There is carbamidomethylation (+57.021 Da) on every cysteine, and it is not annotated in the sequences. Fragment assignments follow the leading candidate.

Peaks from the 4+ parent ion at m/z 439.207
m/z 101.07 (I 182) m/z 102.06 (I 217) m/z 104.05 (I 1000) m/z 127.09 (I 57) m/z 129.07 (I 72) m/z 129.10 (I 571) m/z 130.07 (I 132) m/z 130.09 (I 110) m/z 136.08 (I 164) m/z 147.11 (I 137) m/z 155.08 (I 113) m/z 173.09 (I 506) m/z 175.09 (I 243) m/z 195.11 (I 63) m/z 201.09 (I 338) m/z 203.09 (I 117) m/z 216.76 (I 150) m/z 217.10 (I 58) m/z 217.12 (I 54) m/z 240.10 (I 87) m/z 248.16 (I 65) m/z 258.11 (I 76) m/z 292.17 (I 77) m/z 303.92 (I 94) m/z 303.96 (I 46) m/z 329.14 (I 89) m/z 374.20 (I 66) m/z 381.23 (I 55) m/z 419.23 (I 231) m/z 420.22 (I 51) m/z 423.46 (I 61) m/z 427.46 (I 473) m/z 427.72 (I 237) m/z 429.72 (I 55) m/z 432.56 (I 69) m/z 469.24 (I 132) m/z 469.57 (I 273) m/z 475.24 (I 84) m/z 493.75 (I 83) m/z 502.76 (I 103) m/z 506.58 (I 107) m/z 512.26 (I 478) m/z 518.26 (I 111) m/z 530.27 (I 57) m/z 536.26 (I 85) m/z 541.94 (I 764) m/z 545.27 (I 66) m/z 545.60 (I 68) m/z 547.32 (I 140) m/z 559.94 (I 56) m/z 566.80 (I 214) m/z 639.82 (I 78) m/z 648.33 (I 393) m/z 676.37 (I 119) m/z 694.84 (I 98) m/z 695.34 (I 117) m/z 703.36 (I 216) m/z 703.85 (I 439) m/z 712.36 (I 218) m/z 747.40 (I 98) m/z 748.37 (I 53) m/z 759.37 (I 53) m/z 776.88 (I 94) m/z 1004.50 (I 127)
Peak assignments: no ion series assigned
Possible sequences: no peptide assigned
Neutral mass: 1752.799 Da

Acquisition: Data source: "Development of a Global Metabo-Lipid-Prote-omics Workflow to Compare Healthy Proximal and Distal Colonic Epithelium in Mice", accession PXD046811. This sample is of Mus musculus origin. Conditions of this sample: genotype: wild type; health: healthy. Proteolytic enzyme: trypsin. Acquisition details: instrument Q Exactive HF-X, fragmentation HCD.